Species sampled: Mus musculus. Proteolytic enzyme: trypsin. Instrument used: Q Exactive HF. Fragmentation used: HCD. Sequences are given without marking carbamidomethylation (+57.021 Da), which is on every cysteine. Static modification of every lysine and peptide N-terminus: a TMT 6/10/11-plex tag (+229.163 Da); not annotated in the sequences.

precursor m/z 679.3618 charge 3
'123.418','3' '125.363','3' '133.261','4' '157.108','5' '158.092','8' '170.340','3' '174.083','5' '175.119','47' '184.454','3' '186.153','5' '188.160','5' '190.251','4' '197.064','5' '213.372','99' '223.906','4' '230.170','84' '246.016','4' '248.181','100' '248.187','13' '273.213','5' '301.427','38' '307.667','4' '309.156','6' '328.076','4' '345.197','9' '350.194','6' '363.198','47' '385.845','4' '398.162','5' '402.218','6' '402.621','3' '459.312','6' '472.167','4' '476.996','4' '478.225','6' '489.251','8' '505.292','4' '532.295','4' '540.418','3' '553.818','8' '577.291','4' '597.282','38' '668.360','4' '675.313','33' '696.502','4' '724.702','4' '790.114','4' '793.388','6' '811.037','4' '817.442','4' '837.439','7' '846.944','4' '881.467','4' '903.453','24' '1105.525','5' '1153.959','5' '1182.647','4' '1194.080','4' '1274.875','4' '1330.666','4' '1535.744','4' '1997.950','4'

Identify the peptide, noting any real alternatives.
DGSADTKPTQVDTSR (prob. 99%)

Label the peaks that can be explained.
157.108 (y1-18); 158.092 (y1-17); 175.119 (y1); 230.170 (intact tag); 345.197 (b1); 363.198 (y3); 402.218 (b2); 478.225 (y4); 489.251 (b3); 577.291 (y5); 675.313 (b5); 837.439 (b12(2+)); 903.453 (y8)

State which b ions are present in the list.
b1, b2, b3, b5 and b12.

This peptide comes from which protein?
Leucine-rich repeat neuronal protein 1 (Lrrn1, Q61809), residues 697 to 711.

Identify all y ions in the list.
y1, y3, y4, y5 and y8.

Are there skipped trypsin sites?
None.